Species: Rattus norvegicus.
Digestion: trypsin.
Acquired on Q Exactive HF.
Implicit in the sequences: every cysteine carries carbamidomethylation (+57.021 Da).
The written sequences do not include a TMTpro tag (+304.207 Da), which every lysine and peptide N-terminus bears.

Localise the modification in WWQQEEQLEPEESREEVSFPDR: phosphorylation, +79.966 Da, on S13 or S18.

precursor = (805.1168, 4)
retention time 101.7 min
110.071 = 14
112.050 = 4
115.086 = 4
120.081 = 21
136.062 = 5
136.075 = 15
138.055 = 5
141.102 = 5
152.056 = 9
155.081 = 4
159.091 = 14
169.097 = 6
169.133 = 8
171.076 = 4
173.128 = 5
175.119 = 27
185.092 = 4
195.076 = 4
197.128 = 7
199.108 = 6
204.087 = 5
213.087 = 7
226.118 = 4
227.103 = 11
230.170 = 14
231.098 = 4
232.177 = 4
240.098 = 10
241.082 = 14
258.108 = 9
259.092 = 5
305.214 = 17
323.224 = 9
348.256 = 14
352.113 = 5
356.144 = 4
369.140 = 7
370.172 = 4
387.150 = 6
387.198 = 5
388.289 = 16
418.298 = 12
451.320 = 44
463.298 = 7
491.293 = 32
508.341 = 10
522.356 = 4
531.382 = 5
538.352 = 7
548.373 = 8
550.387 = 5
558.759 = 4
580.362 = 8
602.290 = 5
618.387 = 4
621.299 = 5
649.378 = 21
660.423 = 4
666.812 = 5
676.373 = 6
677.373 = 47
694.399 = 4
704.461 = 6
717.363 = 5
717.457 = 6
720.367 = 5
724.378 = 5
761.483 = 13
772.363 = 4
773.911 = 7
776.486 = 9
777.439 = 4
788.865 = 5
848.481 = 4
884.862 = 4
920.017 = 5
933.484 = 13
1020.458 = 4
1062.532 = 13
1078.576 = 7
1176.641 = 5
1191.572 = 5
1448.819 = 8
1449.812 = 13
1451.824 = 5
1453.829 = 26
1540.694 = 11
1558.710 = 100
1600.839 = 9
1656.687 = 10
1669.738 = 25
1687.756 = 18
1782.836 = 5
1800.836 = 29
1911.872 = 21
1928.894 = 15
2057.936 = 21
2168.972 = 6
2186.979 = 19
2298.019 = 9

The assignment to S13 agrees with y5 at 621.299 and y6 at 720.367, while the assignment to S18 does not. The residue carrying it is S13: WWQQEEQLEPEES(+79.97)REEVSFPDR.

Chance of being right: 99%
Fragment matches: 120.081 imm. F, 159.091 imm. W, 175.119 y1, 185.092 int(PD-CO), 199.108 int(EP-CO), 213.087 int(PD), 227.103 int(EP), 231.098 int(EE-CO), 240.098 int(QE-H2O), 241.082 int(EE-H2O), 258.108 int(QE), 259.092 int(EE), 305.214 tag ion, 356.144 int(EPE), 369.140 int(QEE-H2O), 370.172 y3-NH3, 387.150 int(QEE), 387.198 y3, 463.298 a1, 491.293 b1, 602.290 y10-H3PO4++, 621.299 y5, 649.378 a2, 666.812 y11-H3PO4++, 677.373 b2, 720.367 y6, 777.439 a3, 884.862 y14-NH3++, 933.484 b4, 1062.532 b5, 1191.572 b6, 1558.710 y13-H3PO4, 1656.687 y13, 1687.756 y14-H3PO4, 1800.836 y15-H3PO4, 1928.894 y16-H3PO4, 2057.936 y17-H3PO4, 2186.979 y18-H3PO4